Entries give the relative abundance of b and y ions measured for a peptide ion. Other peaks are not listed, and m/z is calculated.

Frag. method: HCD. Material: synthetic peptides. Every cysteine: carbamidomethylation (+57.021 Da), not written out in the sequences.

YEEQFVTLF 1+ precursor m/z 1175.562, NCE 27
279.170	10	y2
293.113	61	b2
422.156	47	b3
550.214	81	b4
697.283	100	b5
796.351	61	b6
897.399	28	b7
1010.483	29	b8

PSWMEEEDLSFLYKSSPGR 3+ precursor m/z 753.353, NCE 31
175.119	8	y1
185.092	62	b2
232.140	1	y2
316.180	9	y6++
329.193	31	y3
371.171	58	b3
397.711	13	y7++
416.225	34	y4
454.253	9	y8++
502.212	14	b4
503.257	100	y5
527.788	11	y9++
571.304	15	y10++
627.846	27	y11++
631.254	13	b5
631.352	73	y6
685.359	17	y12++
749.880	35	y13++
760.297	9	b6
794.416	96	y7
814.402	57	y14++
878.923	95	y15++
889.340	8	b7
907.500	43	y8
944.443	95	y16++
1004.367	17	b8
1037.483	48	y17++
1054.568	26	y9
1080.999	42	y18++
1117.451	5	b9
1141.600	42	y10
1204.483	6	b10
1254.684	10	y11
1351.551	1	b11
1369.711	10	y12
1498.754	6	y13
1627.796	3	y14

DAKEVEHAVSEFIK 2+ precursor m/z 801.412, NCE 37
147.113	100	y1
260.197	43	y2
405.193	5	b7++
407.265	19	y3
444.209	26	b4
490.246	7	b9++
598.283	7	b11++
623.340	28	y5
672.320	8	b6
793.445	9	y7
809.379	6	b7
880.416	10	b8
930.504	19	y8
1059.547	8	y9
1158.615	9	y10
1195.559	10	b11

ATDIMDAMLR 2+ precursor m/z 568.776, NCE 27
173.092	24	b2
175.119	9	y1
288.119	44	b3
288.203	6	y2
368.678	3	y6++
401.203	14	b4
419.243	6	y3
425.220	3	y7++
490.281	18	y4
532.244	3	b5
533.257	5	y9++
605.308	48	y5
736.348	100	y6
849.432	28	y7
964.459	69	y8
1065.507	3	y9

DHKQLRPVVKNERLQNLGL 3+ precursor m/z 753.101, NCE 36
132.102	24	y1
189.123	31	y2
253.093	100	b2
302.207	2	y3
381.188	9	b3
389.720	6	b6++
509.247	10	b4
537.314	6	b9++
592.841	3	y10++
642.375	3	y11++
740.436	4	y13++
800.955	4	b13++
813.494	7	y7
818.486	8	y14++
875.028	14	y15++
921.526	20	b15++
939.058	58	y16++
942.537	4	y8
978.548	27	b16++
1003.105	75	y17++
1056.580	14	y9
1063.601	7	b18++
1184.675	6	y10
1479.864	4	y13

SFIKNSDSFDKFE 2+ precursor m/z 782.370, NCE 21
148.060	2	y1
235.108	22	b2
295.129	26	y2
348.192	15	b3
423.224	30	y3
476.287	4	b4
538.251	8	y4
571.262	2	b10++
590.330	7	b5
608.778	16	y10++
635.309	24	b11++
665.320	25	y11++
677.362	5	b6
685.319	4	y5
708.843	100	b12++
738.854	4	y12++
772.351	28	y6
792.389	30	b7
879.421	5	b8
887.378	4	y7
974.410	8	y8
1026.489	8	b9
1088.453	24	y9
1141.516	36	b10
1216.548	12	y10
1269.611	18	b11
1329.632	5	y11

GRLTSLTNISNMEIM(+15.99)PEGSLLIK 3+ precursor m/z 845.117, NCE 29
147.113	15	y1
187.144	6	y3++
260.197	11	y2
428.761	20	y8++
478.780	5	b9++
502.278	9	y9++
522.296	6	b10++
579.317	6	b11++
628.378	11	b6
630.419	7	y6
644.838	22	b12++
709.359	9	b13++
729.425	13	b7
789.399	8	y14++
839.419	17	b15++
843.468	31	b8
845.941	77	y15++
856.514	100	y8
956.552	15	b9
1003.549	30	y9
1043.584	13	b10
1116.633	18	y10
1157.627	16	b11
1245.676	12	y11
1288.668	8	b12
1376.716	6	y12
1417.710	19	b13
1530.794	6	b14
1677.830	4	b15

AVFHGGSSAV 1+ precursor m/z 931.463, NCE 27
171.113	3	b2
455.240	92	b4
477.230	14	y6
512.262	50	b5
569.283	36	b6
614.289	100	y7
656.315	52	b7
743.347	44	b8
761.358	81	y8
814.384	87	b9
860.426	5	y9

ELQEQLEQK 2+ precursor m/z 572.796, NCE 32
147.113	88	y1
243.134	27	b2
275.171	41	y2
371.193	17	b3
404.214	34	y3
451.733	19	y7++
517.298	52	y4
645.357	40	y5
774.399	100	y6
902.458	49	y7